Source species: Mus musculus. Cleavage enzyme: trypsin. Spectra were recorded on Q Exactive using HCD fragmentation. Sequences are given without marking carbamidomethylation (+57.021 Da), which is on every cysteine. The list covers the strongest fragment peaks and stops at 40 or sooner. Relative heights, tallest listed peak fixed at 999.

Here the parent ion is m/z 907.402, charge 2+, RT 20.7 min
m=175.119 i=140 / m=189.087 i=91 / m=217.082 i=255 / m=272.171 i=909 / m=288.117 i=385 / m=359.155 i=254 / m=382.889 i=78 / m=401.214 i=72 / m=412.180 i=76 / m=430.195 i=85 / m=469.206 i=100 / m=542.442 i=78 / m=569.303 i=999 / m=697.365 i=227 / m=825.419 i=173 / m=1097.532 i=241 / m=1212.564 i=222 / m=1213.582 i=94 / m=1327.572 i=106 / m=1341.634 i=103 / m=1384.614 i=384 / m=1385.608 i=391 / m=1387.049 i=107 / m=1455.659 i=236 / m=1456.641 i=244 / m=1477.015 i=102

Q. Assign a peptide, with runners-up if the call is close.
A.
1. SEAAAGDDGSQQQPAEPR, probability 99%

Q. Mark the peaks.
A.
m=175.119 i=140 y1+ / m=189.087 i=91 a2+ / m=217.082 i=255 b2+ / m=272.171 i=909 y2+ / m=288.117 i=385 b3+ / m=359.155 i=254 b4+ / m=382.889 i=78 ? / m=401.214 i=72 y3+ / m=412.180 i=76 b5-H2O+ / m=430.195 i=85 b5+ / m=469.206 i=100 b6-H2O+ / m=542.442 i=78 ? / m=569.303 i=999 y5+ / m=697.365 i=227 y6+ / m=825.419 i=173 y7+ / m=1097.532 i=241 y10+ / m=1212.564 i=222 y11+ / m=1213.582 i=94 ? / m=1327.572 i=106 y12+ / m=1341.634 i=103 ? / m=1384.614 i=384 y13+ / m=1385.608 i=391 y13+ isotope / m=1387.049 i=107 ? / m=1455.659 i=236 y14+ / m=1456.641 i=244 ? / m=1477.015 i=102 ?